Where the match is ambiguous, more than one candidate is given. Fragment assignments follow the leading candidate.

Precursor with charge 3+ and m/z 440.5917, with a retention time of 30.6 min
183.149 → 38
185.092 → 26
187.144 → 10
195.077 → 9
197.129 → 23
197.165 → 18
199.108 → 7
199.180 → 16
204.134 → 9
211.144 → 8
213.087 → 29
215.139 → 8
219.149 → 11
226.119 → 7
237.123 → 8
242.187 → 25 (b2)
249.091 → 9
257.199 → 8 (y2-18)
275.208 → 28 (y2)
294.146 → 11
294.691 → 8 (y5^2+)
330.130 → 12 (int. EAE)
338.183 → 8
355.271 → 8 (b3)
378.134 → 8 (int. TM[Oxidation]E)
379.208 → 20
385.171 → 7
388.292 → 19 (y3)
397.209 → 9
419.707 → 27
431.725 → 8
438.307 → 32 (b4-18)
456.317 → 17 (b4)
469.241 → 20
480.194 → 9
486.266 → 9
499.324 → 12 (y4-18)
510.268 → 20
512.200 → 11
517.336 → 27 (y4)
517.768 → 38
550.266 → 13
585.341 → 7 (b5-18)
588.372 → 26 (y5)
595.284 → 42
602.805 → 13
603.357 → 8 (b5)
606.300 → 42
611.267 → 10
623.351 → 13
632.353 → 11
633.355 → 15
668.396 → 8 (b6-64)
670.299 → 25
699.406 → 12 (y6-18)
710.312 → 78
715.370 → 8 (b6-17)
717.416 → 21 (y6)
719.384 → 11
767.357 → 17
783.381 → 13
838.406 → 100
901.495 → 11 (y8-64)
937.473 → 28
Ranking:
1) KLLTM[Oxidation]EAELKK, very high, 99%
Modified residues: oxidation on M5 | Chemical formula: C58H106N14O18S | Calculated monoisotopic mass: 1318.7530 Da | Mass error: +0.2 ppm | Intensity explained: 26% | Bonds covered: 8 of 10 | Taxon: Chlorobaculum tepidum | Neutral mass: 1318.753 Da

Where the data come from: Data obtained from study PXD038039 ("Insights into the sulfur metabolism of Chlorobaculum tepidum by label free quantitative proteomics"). The sample was taken from Chlorobaculum tepidum TLS. Conditions of this sample: material: extracellular sulfur globules; time: 20 hours post incubation. The digesting enzyme was trypsin. Peptide fragmentation: HCD.